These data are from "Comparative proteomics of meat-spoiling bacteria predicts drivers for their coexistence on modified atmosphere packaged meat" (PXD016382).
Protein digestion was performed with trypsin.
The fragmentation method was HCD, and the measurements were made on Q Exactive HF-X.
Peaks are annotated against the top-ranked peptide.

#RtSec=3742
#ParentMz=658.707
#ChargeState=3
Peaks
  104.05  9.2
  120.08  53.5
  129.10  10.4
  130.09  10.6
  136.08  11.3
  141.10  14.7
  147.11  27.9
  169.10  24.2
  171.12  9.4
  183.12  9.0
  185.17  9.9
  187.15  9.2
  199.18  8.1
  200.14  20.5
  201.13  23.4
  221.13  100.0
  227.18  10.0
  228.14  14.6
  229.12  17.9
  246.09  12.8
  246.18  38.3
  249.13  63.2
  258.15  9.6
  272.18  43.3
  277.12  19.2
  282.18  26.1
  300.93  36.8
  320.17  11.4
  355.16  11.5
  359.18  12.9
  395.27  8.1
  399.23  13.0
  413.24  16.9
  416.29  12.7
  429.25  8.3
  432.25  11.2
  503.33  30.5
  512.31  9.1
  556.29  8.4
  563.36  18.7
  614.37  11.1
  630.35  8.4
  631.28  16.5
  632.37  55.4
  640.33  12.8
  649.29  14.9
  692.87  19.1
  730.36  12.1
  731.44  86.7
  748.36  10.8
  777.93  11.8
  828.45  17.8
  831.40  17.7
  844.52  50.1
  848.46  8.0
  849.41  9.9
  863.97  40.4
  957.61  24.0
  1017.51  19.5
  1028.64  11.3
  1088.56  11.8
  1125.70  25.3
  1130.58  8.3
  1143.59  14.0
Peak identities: 147.11: y1 | 246.18: y2 | 416.29: y4 | 503.33: y5 | 632.37: y6 | 731.44: y7 | 844.52: y8 | 957.61: y9 | 1028.64: y10 | 1125.70: y11 | 563.36: y11++ | 277.12: b2 | 649.29: b6 | 748.36: b7 | 849.41: b8 | 1017.51: b10 | 1130.58: b11 | 129.10: y1-H2O | 130.09: y1-NH3 | 614.37: y6-H2O | 631.28: b6-H2O | 730.36: b7-H2O | 831.40: b8-H2O | 249.13: a2 | 141.10: internal PA-CO | 169.10: internal PA | 171.12: internal GI | 183.12: internal TV-H2O | 199.18: internal LL-CO | 201.13: internal TV | 227.18: internal LL | 229.12: internal VE | 258.15: internal GTV | 282.18: internal PAL | 395.27: internal PALL | 120.08: imm. F
Likeliest peptide: FEDGTVVTPALLVESGIVK, 0.99
Theoretical neutral mass: 1973.0721 Da
Share of listed intensity explained: 61%
Source protein: Large ribosomal subunit protein uL15 (rplO, A0A2R7ZUT6)
Residues: 85-103
Precursor neutral mass: 1973.099 Da
Order taken from the database: F1-E2, D3-V6, G16-I17